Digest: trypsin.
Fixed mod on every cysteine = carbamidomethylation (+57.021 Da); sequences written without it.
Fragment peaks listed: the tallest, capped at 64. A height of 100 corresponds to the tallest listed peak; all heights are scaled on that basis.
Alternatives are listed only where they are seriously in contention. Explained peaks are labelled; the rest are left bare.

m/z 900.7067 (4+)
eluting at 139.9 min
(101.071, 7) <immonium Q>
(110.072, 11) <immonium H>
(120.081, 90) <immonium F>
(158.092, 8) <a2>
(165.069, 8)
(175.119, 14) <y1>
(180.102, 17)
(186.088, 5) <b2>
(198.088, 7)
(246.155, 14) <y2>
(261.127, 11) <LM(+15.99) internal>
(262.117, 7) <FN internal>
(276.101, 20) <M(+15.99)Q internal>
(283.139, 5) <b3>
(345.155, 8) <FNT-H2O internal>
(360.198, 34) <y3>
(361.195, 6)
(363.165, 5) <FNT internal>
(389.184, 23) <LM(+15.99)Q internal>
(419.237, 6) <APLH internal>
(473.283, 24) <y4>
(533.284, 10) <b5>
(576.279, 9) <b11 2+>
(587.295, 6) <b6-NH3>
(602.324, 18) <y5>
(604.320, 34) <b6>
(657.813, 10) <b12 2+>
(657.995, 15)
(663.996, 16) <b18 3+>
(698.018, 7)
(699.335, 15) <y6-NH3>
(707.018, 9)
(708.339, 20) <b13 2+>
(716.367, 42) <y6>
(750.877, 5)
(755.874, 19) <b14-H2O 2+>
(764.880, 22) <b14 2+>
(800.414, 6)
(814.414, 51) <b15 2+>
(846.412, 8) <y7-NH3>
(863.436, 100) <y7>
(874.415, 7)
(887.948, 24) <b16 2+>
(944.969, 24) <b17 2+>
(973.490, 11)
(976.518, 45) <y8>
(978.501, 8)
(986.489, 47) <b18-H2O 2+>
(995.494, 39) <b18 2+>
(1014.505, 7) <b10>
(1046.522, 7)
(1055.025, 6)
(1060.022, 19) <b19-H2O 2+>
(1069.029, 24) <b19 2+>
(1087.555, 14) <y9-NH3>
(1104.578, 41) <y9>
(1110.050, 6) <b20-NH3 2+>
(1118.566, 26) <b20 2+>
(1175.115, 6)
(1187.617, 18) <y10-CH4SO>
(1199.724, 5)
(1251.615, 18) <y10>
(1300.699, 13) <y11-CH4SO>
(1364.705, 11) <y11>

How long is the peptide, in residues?
31 amino acid residues.

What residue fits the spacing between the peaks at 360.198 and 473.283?
The separation is 113.085, consistent with leucine or isoleucine (L/I) at residue mass 113.084.

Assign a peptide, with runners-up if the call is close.
NAPLHAPPSEHYTIVFNTFVLM(+15.99)QLFNEINAR (confidence 99%)

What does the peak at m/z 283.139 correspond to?
That peak, m/z 283.139, is b3: the first 3 residues (NAP), charge 1+.